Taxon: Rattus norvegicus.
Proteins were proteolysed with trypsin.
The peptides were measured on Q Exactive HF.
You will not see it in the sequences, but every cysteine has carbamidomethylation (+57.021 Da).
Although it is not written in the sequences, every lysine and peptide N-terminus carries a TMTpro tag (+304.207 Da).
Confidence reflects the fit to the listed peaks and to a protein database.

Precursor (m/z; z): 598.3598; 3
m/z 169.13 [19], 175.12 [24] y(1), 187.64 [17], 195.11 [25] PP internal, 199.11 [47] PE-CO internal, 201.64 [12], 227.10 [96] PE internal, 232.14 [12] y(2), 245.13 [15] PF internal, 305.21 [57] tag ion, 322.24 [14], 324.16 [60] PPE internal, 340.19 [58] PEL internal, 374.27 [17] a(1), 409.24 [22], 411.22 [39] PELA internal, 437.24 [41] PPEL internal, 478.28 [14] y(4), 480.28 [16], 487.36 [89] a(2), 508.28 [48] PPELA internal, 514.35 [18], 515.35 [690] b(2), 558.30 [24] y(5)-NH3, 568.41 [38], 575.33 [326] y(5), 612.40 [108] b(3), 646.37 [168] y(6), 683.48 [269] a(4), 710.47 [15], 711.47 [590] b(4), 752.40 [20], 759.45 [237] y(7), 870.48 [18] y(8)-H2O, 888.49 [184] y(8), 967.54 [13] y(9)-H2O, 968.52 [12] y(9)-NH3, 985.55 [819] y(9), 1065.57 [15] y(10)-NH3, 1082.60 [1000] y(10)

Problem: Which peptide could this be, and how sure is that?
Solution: PLPVPPELAPFVGR (0.99)

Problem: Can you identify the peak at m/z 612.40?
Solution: You are looking at b(3) at m/z 612.40, which corresponds to the first 3 residues (PLP), charge 1+.

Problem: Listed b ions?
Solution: b2, b3 and b4.

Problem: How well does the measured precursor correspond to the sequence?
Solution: m/z calculated: 598.3597. Resulting error: +0.2 ppm.